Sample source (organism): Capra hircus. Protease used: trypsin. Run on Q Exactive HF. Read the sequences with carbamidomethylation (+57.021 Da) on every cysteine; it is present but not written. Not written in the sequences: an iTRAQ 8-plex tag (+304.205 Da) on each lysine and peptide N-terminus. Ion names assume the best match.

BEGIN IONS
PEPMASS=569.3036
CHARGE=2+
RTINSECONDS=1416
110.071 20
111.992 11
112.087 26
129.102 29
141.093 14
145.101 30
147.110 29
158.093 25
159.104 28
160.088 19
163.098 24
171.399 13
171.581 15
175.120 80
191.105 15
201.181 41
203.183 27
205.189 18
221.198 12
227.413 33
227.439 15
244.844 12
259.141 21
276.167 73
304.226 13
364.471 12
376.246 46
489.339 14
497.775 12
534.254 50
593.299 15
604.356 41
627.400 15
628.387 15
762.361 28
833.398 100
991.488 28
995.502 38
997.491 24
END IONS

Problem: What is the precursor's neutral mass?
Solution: (m/z − 1.00728) × 2 = 1136.593 Da.

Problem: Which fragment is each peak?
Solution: 175.120 (y1 +R), 276.167 (y2 +T), 534.254 (y4 +EE), 762.361 (y6 +LD), 376.246 (b1 +A), 489.339 (b2 +L), 604.356 (b3 +D), 158.093 (y1-NH3), 259.141 (y2-NH3), 112.087 (immonium R-NH3)

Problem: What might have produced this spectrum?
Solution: ALDEETR (0.95)

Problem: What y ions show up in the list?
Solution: y1, y2, y4 and y6.

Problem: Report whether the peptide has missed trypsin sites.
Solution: No, none.